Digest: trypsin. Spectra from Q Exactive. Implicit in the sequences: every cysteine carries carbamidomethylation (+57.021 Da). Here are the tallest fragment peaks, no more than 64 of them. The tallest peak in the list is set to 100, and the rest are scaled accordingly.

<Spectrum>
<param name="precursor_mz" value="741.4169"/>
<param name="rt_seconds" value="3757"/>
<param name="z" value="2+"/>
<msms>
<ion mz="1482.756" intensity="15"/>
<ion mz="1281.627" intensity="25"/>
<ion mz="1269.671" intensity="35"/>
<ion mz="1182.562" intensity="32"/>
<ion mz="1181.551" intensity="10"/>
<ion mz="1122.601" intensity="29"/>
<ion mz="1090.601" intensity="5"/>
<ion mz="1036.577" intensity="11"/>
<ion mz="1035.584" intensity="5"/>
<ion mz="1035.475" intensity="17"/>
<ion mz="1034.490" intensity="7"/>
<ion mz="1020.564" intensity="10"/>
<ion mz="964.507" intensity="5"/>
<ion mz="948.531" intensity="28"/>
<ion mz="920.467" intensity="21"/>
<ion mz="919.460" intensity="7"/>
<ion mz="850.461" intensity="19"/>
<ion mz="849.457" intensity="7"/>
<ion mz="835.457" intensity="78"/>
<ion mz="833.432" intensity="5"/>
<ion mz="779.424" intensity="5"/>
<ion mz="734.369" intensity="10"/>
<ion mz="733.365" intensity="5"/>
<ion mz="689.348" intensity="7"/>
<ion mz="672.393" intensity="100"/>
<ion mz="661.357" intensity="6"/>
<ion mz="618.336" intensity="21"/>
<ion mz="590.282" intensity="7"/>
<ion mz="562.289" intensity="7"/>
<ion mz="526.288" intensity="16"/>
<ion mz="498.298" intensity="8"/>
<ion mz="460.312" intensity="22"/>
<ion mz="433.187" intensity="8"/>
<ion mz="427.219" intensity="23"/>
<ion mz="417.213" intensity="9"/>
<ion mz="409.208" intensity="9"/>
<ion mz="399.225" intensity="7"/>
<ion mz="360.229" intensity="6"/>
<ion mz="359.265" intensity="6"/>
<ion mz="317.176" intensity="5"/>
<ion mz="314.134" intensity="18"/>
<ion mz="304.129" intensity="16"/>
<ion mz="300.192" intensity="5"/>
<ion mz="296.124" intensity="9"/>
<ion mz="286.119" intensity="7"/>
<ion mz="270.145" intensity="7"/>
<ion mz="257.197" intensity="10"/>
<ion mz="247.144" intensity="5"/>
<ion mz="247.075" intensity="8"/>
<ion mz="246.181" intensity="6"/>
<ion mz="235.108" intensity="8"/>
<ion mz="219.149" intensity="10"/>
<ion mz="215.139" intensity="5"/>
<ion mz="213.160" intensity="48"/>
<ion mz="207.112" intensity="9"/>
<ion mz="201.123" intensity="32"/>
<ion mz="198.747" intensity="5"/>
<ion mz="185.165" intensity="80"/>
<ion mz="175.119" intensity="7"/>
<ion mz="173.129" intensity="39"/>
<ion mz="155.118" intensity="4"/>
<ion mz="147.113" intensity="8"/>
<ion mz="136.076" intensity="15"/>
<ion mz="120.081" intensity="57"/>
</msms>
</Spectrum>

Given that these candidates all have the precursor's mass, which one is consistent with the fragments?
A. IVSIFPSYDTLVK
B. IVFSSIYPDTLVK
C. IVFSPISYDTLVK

The answer is B. b and y ions matched: 7 for A, 11 for B and 9 for C.

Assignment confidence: 99%
Fragment assignments: 120.081 is Imm-F, 136.076 is Imm-Y, 147.113 is y1+, 173.129 is int(SI-CO), 185.165 is a2+, 201.123 is int(SI), 207.112 is int(FS-CO), 213.160 is b2+, 215.139 is int(TL), 219.149 is int(VF-CO), 235.108 is int(FS), 246.181 is y2+, 247.144 is int(VF), 296.124 is int(PDT-H2O), 314.134 is int(PDT), 359.265 is y3+, 360.229 is b3+, 427.219 is int(PDTL), 460.312 is y4+, 526.288 is int(PDTLV), 672.393 is y6+, 835.457 is y7+, 948.531 is y8+, 1122.601 is y10+, 1269.671 is y11+